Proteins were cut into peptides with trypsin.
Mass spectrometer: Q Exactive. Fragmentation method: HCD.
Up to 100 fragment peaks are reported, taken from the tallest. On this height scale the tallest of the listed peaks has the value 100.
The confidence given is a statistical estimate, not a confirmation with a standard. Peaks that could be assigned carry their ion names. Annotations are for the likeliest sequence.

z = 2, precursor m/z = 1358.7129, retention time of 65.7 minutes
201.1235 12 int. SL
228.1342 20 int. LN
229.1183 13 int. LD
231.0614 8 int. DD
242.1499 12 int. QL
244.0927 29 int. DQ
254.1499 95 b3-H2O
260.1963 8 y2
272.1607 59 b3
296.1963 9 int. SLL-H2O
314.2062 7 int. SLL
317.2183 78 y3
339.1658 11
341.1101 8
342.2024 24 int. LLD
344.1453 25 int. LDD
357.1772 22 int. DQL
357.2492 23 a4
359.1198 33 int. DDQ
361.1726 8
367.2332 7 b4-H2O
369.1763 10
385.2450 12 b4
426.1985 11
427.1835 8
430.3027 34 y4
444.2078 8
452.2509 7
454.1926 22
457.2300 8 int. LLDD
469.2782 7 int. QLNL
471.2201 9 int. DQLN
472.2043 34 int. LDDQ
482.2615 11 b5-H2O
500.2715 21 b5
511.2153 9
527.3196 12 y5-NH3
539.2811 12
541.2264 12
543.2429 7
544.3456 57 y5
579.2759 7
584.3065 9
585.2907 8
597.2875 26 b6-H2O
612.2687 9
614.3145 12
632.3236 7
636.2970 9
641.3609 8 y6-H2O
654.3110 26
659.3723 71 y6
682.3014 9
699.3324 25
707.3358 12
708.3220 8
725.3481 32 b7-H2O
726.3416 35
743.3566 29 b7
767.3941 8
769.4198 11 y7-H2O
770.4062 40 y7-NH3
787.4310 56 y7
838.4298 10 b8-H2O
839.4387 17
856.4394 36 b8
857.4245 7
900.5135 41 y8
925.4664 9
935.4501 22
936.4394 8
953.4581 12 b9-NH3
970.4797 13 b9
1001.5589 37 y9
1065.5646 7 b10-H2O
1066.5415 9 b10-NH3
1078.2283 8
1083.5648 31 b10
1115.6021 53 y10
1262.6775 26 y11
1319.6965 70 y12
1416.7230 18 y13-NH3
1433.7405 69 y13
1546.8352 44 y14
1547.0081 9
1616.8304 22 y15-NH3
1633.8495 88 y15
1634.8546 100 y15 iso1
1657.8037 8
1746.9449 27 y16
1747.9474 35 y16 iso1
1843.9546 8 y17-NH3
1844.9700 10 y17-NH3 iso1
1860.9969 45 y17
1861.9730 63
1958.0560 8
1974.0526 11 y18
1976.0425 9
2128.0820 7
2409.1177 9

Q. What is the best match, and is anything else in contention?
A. {"ASLLDDQLNLSLNGFNTLQDNLGIK": "high, 99%"}

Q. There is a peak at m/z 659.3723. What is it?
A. The ion y6 accounts for m/z 659.3723: the last 6 residues (DNLGIK), charge 1+.

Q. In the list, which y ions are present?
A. y2, y3, y4, y5, y6, y7, y8, y9, y10, y11, y12, y13, y14, y15, y16, y17 and y18.

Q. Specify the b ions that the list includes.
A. b3, b4, b5, b7, b8, b9 and b10.

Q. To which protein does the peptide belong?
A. TonB-dependent iron-siderophore receptor (VSAL_I0137, B6EP95), residues 531 to 555.